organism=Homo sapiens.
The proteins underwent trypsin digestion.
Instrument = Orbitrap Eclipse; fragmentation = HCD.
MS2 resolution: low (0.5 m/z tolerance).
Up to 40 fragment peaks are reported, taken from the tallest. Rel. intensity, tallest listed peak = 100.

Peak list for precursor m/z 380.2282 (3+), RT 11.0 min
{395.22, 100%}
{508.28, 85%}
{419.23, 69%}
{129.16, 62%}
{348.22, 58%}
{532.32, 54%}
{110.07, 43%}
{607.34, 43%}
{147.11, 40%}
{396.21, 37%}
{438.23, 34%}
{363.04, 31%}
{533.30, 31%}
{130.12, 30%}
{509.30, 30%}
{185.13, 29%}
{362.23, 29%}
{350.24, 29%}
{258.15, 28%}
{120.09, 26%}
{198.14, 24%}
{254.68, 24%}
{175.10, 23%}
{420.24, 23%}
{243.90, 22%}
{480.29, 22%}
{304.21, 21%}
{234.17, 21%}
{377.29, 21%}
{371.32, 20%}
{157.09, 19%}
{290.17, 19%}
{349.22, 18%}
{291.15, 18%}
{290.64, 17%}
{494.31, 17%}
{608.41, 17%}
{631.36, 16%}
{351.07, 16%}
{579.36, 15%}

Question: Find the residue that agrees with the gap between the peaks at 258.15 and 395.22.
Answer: The gap comes to 137.07. The residue that fits is histidine (H), residue mass 137.06.

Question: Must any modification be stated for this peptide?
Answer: The answer is no.

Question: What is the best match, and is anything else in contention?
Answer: TRHLVLAGGSK [99%]

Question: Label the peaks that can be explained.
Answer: 110.07 imm H; 129.16 y1-H2O; 147.11 y1; 198.14 b3^2+; 234.17 y2; 254.68 b4^2+; 258.15 b2; 291.15 y3; 304.21 b5^2+; 348.22 y4; 377.29 b3-H2O; 395.22 b3; 419.23 y5; 420.24 y5 isotope; 480.29 a4; 508.28 b4; 509.30 b4 isotope; 532.32 y6; 607.34 b5; 608.41 b5 isotope; 631.36 y7

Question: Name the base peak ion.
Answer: m/z 395.22 is assigned as b3, that is, the first 3 residues (TRH), charge 1+.

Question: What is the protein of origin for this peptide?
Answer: Transcription elongation factor SPT5 (SUPT5H, O00267), residues 640 to 650.

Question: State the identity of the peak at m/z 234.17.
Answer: m/z 234.17 is due to y2, that is, the last 2 residues (SK), charge 1+.

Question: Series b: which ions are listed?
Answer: b2, b3, b4 and b5.